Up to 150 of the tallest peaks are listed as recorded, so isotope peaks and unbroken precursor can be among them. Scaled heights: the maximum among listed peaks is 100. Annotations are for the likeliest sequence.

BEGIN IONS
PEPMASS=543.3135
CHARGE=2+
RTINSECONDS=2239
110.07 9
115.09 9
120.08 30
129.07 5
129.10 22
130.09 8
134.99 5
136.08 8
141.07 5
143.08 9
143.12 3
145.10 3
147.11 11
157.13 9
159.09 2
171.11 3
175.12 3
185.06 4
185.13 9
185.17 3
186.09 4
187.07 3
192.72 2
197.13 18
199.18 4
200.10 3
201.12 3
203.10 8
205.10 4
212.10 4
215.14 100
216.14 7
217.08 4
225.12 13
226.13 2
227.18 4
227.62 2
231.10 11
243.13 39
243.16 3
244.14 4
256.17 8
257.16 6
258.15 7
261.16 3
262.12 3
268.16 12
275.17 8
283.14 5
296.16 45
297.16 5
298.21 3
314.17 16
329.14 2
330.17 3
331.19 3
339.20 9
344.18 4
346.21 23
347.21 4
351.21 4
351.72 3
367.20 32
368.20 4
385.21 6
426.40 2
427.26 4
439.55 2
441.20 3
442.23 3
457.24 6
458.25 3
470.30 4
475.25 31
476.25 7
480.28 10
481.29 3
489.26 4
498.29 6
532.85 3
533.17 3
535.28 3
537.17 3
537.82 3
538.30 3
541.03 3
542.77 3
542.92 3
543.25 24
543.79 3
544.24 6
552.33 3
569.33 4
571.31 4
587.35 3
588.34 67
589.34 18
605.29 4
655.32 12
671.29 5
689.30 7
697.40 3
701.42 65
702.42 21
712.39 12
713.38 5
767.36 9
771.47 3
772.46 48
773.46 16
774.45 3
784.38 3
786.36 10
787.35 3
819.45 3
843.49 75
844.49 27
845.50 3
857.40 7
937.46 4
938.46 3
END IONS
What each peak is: y1 +K = 147.11; y2 +Q = 275.17; y3 +A = 346.21; y4 +E = 475.25; y5 +L = 588.34; y6 +L = 701.42; y6++ = 351.21; y7 +A = 772.46; y8 +A = 843.49; b2 +EL = 243.13; b3 +A = 314.17; b4 +A = 385.21; b5 +L = 498.29; y1-H2O = 129.10; y1-NH3 = 130.09; y2-H2O = 257.16; y2-NH3 = 258.15; y4-H2O = 457.24; y5-NH3 = 571.31; b2-H2O = 225.12; b3-H2O = 296.16; b4-H2O = 367.20; b5-H2O = 480.28; a2 = 215.14; a5 = 470.30; AA-CO internal = 115.09; AA internal = 143.08; LA-CO internal = 157.13; LA internal = 185.13; LL-CO internal = 199.18; AQ internal = 200.10; LL internal = 227.18; LAA internal = 256.17; ALL internal = 298.21; EAQ internal = 329.14; ALLE internal = 427.26; LEAQ internal = 442.23; a2 13C = 216.14; b2-H2O 13C = 226.13; b2 13C = 244.14; b3-H2O 13C = 297.16; y6++ 13C = 351.72; b4-H2O 13C = 368.20; y4 13C = 476.25; b5-H2O 13C = 481.29; y5 13C = 589.34; y6 13C = 702.42; y7 13C = 773.46; y8 13C = 844.49; y8 13C2 = 845.50
Ranking: {"ELAALLEAQK": "99%"}
Modifications: none
Elemental formula: C48H84N12O16
Theoretical neutral mass: 1084.6128 Da
Mass error: -0.3 ppm
Bonds covered: 8 of 9
Protein: Serine/threonine-protein kinase TAO2 (TAOK2, Q9UL54)
Residues: 575-584
Taxon: Homo sapiens
Observed mass: 1084.612 Da

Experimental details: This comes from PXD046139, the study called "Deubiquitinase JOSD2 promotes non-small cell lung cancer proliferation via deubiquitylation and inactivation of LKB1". Source organism: Homo sapiens. The sample: material: cell lysate affinity pull-down. The protein sample was treated with trypsin for digestion. The instrument in this experiment was Q Exactive Plus; ions were fragmented by HCD.